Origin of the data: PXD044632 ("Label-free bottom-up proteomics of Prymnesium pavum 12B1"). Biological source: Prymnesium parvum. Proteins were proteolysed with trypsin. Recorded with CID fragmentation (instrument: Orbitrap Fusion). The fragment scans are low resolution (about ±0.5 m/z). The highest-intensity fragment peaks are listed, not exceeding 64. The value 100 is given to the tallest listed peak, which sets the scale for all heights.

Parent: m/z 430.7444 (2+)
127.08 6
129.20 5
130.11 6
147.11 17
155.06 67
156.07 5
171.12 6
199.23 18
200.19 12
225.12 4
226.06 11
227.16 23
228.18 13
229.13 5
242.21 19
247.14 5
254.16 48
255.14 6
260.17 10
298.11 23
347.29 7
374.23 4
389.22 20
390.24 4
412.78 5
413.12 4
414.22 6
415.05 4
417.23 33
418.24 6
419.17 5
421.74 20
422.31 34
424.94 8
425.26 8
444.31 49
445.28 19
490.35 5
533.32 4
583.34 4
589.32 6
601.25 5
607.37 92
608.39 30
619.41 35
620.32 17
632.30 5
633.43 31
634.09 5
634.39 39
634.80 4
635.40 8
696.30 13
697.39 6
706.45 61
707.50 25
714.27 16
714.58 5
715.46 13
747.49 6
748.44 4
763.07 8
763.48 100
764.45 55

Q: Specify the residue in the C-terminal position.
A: Lysine, K.

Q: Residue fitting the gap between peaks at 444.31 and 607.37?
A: With a residue mass of 163.06, tyrosine (Y) matches the gap of 163.06.

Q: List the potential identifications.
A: PGVYPSLK [99%]

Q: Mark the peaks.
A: 147.11 -> y1; 260.17 -> y2; 347.29 -> y3; 444.31 -> y4; 607.37 -> y5; 706.45 -> y6; 763.48 -> y7; 155.06 -> b2; 254.16 -> b3; 417.23 -> b4; 601.25 -> b6; 714.27 -> b7; 129.20 -> y1-H2O; 130.11 -> y1-NH3; 242.21 -> y2-H2O; 589.32 -> y5-H2O; 583.34 -> b6-H2O; 696.30 -> b7-H2O; 127.08 -> a2; 226.06 -> a3; 389.22 -> a4; 421.74 -> precursor-H2O^2; 418.24 -> b4 13C; 445.28 -> y4 13C; 608.39 -> y5 13C; 697.39 -> b7-H2O 13C; 707.50 -> y6 13C; 764.45 -> y7 13C

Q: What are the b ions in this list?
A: b2, b3, b4, b6 and b7.

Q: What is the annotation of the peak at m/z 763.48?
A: The signal at m/z 763.48 corresponds to y7, namely the last 7 residues (GVYPSLK), charge 1+.